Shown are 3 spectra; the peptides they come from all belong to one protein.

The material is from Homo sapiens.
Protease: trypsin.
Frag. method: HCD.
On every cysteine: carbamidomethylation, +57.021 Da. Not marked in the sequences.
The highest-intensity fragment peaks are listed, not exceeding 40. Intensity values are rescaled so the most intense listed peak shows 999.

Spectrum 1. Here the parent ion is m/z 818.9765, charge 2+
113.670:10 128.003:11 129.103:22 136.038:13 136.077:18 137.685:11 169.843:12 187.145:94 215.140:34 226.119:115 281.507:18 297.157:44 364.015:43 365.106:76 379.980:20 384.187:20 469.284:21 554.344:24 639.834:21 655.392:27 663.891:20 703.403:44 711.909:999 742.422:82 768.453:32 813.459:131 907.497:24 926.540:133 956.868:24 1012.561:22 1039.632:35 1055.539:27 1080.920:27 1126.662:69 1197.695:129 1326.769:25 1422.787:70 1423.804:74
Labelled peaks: y5 at 554.344, y6 +T at 655.392, y7 +S at 742.422, y8 +A at 813.459, y9 +L at 926.540, y10 +L at 1039.632, y11 +S at 1126.662, y12 +A at 1197.695, y14^2+ +PQ at 711.909, y15^2+ +L at 768.453, b2 +TL at 215.140, y1-H2O at 129.103, y14-NH3^2+ at 703.403, a2 at 187.145, PQ internal at 226.119, PQA internal at 297.157, PQAS internal at 384.187
Peptide: TLPQASLLASTGPRPK
Posterior probability: 99%

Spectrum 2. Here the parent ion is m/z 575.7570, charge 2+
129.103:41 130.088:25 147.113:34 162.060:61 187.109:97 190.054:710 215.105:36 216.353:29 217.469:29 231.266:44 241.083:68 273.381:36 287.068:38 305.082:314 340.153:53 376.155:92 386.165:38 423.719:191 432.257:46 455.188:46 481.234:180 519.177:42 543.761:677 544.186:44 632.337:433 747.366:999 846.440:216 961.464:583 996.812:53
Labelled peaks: y1 +K at 147.113, y3 +RE at 432.257, y5 +AE at 632.337, y6 +D at 747.366, y7 +V at 846.440, y7^2+ at 423.719, y8 +D at 961.464, y8^2+ at 481.234, b1 +(ac)-M(ox) at 190.054, b2 +D at 305.082, b4 +VD at 519.177, y1-H2O at 129.103, y1-NH3 at 130.088, b2-CH4SO at 241.083, b2-H2O at 287.068, b3-CH4SO at 340.153, a1 at 162.060, a3 at 376.155, precursor-CH4SO^2+ at 543.761, DV-CO internal at 187.109, DV internal at 215.105
Peptide: (ac)-M(ox)DVDAEREK
Posterior probability: 99%

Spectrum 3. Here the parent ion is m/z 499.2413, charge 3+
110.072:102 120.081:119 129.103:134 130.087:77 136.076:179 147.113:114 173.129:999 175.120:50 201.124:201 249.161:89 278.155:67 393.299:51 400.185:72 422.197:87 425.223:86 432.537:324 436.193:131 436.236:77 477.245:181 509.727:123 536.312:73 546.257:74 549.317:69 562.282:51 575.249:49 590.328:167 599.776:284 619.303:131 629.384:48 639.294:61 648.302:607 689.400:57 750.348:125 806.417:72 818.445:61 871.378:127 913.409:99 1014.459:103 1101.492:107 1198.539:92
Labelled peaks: y1 +K at 147.113, y2 +M at 278.155, y3 +F at 425.223, y4 +H at 562.282, y5 +G at 619.303, y6 +M at 750.348, y7 +Y at 913.409, y8 +T at 1014.459, y9 +S at 1101.492, y10 +P at 1198.539, y10^2+ at 599.776, y10^3+ at 400.185, y11^2+ +P at 648.302, y11^3+ at 432.537, b2 +SL at 201.124, y1-H2O at 129.103, y1-NH3 at 130.087, y11-H2O^2+ at 639.294, a2 at 173.129, PPSTY internal at 546.257, imm. H at 110.072, imm. F at 120.081, imm. Y at 136.076
Peptide: SLPPSTYMGHFMK
Posterior probability: 99%

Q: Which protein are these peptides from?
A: snRNA-activating protein complex subunit 4 (SNAPC4, Q5SXM2).

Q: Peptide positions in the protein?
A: MDVDAEREK (1-9), SLPPSTYMGHFMK (135-147), TLPQASLLASTGPRPK (874-889).

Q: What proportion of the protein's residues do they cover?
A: The coverage comes to 38 of 1469 residues, or 3%.